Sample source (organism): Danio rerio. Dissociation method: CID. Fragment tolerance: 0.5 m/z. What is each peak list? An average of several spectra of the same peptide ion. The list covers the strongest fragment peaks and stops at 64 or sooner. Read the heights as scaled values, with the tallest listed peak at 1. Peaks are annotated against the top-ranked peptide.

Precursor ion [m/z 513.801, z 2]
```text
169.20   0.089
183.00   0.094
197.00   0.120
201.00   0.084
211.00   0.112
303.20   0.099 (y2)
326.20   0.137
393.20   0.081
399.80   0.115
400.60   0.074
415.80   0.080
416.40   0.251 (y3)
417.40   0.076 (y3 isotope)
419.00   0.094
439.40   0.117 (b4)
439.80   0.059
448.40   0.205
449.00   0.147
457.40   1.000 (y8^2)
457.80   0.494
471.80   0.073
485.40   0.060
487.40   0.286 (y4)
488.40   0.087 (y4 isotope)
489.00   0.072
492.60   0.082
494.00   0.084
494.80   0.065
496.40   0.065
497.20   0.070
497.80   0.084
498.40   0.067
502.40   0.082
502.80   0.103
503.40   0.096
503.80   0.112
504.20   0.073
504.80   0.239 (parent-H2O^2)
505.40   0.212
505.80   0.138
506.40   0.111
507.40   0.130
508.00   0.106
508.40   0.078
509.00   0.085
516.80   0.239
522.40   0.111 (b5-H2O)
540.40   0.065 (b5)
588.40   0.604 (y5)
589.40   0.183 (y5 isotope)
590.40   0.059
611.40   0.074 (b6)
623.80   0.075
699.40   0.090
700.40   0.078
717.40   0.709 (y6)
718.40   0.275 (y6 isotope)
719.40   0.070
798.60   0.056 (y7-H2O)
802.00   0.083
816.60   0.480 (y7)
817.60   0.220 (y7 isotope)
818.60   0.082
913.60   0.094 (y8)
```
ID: LPVETAIQR (confident, 99%)
Modifications: none | Chemical formula: C45H79N13O14 | Theoretical neutral mass: 1025.5869 Da | Bond coverage: 7 of 8